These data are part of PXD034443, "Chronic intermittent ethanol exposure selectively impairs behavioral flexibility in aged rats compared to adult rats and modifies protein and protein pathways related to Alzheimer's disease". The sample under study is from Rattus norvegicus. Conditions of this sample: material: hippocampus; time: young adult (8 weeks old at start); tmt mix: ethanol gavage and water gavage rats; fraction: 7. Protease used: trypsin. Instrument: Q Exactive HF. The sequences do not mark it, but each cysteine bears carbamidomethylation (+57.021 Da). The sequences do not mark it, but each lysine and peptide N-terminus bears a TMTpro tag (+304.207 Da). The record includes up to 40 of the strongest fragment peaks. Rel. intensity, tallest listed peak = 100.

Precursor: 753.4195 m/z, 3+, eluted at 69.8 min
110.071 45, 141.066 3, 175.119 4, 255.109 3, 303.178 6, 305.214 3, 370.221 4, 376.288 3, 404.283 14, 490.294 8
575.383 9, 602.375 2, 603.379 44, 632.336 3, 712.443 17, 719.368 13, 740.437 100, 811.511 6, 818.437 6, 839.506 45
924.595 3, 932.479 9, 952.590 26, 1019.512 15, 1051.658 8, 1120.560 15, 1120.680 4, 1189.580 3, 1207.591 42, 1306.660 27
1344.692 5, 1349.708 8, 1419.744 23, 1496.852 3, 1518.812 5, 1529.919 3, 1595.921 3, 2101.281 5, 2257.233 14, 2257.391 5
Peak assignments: 175.119 y1 +R, 303.178 y3 +GA, 632.336 y6 +SLE, 719.368 y7 +S, 818.437 y8 +V, 932.479 y9 +N, 1019.512 y10 +S, 1120.560 y11 +T, 1207.591 y12 +S, 1306.660 y13 +V, 1419.744 y14 +L, 1518.812 y15 +V, 490.294 b2 +QG, 603.379 b3 +I, 740.437 b4 +H, 839.506 b5 +V, 952.590 b6 +L, 1051.658 b7 +V, 1189.580 y12-H2O, 1120.680 b8-H2O, 575.383 a3, 712.443 a4, 811.511 a5, 924.595 a6, 110.071 immonium H, 305.214 whole tag
Top hit: QGIHVLVSTSNVSSLEGAR (0.99)
Chemical formula: C90[13C]7H165N27[15N]2O32
Bonds covered: 14 of 18
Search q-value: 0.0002
Source protein: Fatty acid synthase (Fasn, P12785)
Location: 1929-1947
Neutral mass: 2257.237 Da
Order not shown by the fragments: Q1-G2, S14-E16, G17-A18